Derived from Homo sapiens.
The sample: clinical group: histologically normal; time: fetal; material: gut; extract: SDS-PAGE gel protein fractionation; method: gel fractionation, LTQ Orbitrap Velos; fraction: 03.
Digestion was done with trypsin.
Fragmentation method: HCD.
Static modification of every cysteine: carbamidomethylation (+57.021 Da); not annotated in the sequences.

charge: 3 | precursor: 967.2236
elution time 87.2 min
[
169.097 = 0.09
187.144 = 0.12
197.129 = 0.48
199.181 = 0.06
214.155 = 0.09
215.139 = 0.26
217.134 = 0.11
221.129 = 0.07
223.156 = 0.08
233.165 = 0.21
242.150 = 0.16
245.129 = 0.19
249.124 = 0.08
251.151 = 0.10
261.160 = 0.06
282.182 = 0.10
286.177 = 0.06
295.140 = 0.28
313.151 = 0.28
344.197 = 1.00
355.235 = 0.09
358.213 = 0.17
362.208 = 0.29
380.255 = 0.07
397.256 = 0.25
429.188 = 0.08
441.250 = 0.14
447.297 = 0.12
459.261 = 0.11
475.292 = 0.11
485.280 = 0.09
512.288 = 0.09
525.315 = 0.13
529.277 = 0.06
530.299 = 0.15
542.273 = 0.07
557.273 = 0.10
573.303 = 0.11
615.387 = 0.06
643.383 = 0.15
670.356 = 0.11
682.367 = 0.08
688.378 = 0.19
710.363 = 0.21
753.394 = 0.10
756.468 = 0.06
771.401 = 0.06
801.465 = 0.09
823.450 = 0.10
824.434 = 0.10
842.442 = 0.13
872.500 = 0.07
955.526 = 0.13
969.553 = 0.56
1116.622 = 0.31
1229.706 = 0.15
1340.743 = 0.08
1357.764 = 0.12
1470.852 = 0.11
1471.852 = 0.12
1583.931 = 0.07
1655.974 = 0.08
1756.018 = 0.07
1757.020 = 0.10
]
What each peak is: 169.10 [int(PA)] | 187.14 [a2] | 197.13 [b2-H2O] | 214.16 [int(IQ-CO)] | 215.14 [b2] | 217.13 [int(PF-CO)] | 221.13 [int(TF-CO)] | 223.16 [int(HI-CO)] | 233.17 [int(FI-CO)] | 242.15 [int(IQ)] | 245.13 [int(PF)] | 249.12 [int(TF)] | 251.15 [int(HI)] | 261.16 [int(FI)] | 282.18 [int(PAL)] | 286.18 [int(LTA)] | 295.14 [int(PSQ-H2O)] | 313.15 [int(PSQ)] | 344.20 [b3-H2O] | 355.24 [int(LIQ)] | 358.21 [int(FIP)] | 362.21 [b3] | 397.26 [y3] | 429.19 [int(YQH)] | 447.30 [a4] | 459.26 [int(TFIP)] | 475.29 [b4] | 485.28 [y8^2] | 525.32 [y4] | 530.30 [int(PFLTA)] | 542.27 [int(LYQH)] | 557.27 [int(PSQPF)] | 573.30 [int(PALYQ)] | 643.38 [int(PFLTAL)] | 670.36 [int(PSQPFL)] | 688.38 [y5] | 710.36 [int(PALYQH)] | 801.47 [y6] | 872.50 [y7] | 969.55 [y8] | 1116.62 [y9] | 1229.71 [y10] | 1340.74 [y11-NH3] | 1357.76 [y11] | 1470.85 [y12] | 1471.85 [y12 iso1] | 1583.93 [y13] | 1756.02 [y15] | 1757.02 [y15 iso1]
Proposed peptide: LTFIPSQPFLTALIQIFPALYQHIK
Probability correct: 99%
Close rivals: n/a
Monoisotopic mass: 2898.6412 Da; Mass error: +2.7 ppm; Explained intensity: 86%; Bonds covered: 15 of 24; Protein: Protein MON2 homolog (MON2, Q7Z3U7); Protein's organism: Homo sapiens; Residues whose order the peaks leave open: L1-T2, P5-L10, T11-A12, H23-K25